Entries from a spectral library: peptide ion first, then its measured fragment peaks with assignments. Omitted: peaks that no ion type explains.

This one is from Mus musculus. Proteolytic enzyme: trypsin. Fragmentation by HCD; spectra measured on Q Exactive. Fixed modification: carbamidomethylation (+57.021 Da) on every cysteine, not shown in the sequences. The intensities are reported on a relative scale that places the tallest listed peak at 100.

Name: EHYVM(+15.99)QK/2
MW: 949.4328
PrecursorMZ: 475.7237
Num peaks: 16
84.046 19 imm E-H2O
84.082 40 imm K-NH3
102.056 16 a1
110.072 100 imm H
129.103 65 y1-H2O
130.087 12 y1-NH3
136.075 14 imm Y
147.113 16 y1
249.099 80 b2-H2O
267.111 33 b2
411.204 16 y6++
412.159 19 b3-H2O
422.210 22 y3
466.722 21 parent-H2O++
620.339 18 y5-CH4SO
684.337 35 y5
Match probability: 95%